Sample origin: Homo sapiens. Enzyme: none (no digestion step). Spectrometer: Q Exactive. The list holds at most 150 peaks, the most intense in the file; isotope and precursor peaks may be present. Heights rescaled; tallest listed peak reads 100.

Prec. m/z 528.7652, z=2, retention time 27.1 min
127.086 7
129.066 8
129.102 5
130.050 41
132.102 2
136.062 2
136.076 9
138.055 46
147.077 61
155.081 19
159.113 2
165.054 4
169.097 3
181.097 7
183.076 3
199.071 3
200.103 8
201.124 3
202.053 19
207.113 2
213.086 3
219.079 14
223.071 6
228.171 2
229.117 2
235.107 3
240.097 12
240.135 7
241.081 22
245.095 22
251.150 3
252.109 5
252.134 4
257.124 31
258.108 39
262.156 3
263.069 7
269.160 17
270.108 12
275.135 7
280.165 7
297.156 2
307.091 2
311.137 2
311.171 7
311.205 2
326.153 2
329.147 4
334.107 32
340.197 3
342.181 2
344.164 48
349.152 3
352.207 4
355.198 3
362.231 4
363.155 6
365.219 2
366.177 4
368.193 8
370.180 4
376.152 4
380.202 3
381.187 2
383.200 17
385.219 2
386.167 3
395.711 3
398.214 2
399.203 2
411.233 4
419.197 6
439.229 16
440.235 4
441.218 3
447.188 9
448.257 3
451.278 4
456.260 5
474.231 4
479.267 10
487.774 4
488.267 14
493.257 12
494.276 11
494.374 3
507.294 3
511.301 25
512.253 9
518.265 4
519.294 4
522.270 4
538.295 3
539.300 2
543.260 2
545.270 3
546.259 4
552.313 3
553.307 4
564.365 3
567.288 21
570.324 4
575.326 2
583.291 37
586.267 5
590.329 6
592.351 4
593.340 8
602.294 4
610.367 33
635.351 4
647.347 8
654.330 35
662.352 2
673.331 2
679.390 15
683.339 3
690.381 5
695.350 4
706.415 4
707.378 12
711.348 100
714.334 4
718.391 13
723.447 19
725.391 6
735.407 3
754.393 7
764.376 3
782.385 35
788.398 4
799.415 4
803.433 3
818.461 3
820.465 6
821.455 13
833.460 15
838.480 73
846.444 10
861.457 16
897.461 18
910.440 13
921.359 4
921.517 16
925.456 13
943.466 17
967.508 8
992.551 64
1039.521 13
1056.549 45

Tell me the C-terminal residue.
The residue is glutamine (Q).

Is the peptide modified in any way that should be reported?
Yes; oxidation on M1.

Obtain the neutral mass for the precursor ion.
Using (m/z − 1.00728) × 2, the mass is 1055.516 Da.

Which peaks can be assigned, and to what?
m/z 147.077: y1
m/z 275.135: y2
m/z 474.231: y5
m/z 545.270: y6
m/z 245.095: b2
m/z 344.164: b3
m/z 441.218: b4
m/z 512.253: b5
m/z 583.291: b6
m/z 654.330: b7
m/z 711.348: b8
m/z 782.385: b9
m/z 910.440: b10
m/z 129.066: y1-H2O
m/z 130.050: y1-NH3
m/z 257.124: y2-H2O
m/z 258.108: y2-NH3
m/z 329.147: y3-NH3
m/z 386.167: y4-NH3
m/z 181.097: b2-CH4SO
m/z 280.165: b3-CH4SO
m/z 326.153: b3-H2O
m/z 448.257: b5-CH4SO
m/z 519.294: b6-CH4SO
m/z 590.329: b7-CH4SO
m/z 647.347: b8-CH4SO
m/z 718.391: b9-CH4SO
m/z 764.376: b9-H2O
m/z 846.444: b10-CH4SO
m/z 754.393: a9
m/z 200.103: internal-AAG
m/z 240.135: internal-PAA
m/z 311.171: internal-PAAA
m/z 365.219: internal-PVPA
m/z 368.193: internal-PAAAG
m/z 439.229: internal-PAAAGA
m/z 507.294: internal-PVPAAA
m/z 440.235: internal-PAAAGA isotope

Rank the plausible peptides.
M[+15.9949]PVPAAAGAQQ (confidence 99%)
Likely also present: AM[+15.9949]DLVKNHL [z=2] - y1 132.102, b2 219.079, y2 269.160, b3 334.107, y3 383.200, b4 447.188, y4 511.301, b5 546.259, y5 610.367, y6 723.447, b7 788.398, y7 838.480, b8 925.456